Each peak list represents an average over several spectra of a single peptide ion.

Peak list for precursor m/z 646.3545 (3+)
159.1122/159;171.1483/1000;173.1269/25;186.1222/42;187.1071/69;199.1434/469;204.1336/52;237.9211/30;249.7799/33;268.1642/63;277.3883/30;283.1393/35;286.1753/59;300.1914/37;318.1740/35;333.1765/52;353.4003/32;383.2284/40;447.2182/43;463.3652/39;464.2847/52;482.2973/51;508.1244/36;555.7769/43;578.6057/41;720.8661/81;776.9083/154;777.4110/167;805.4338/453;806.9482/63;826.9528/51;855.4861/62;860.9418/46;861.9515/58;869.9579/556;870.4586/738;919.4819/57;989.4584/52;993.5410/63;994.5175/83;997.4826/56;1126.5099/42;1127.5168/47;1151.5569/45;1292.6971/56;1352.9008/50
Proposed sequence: VVSVLTVLHQDWLNGKE
Confidence in the match: 99%
Mods: none
Calculated mass: 1936.0418 Da
Bonds covered: 8 of 16
What each peak is: {"171.1483": "a2", "870.4586": "y15^2 isotope", "869.9579": "y15^2", "199.1434": "b2", "777.4110": "y13^2 isotope", "159.1122": "internal VS-CO", "776.9083": "y13^2", "187.1071": "internal VS", "268.1642": "b3-H2O", "286.1753": "b3", "919.4819": "y16^2", "333.1765": "y3", "989.4584": "y8", "1127.5168": "y9 isotope", "860.9418": "y15-H2O^2", "447.2182": "y4", "186.1222": "internal GK", "1126.5099": "y9", "300.1914": "internal SVL"}

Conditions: Spectra were acquired by HCD fragmentation.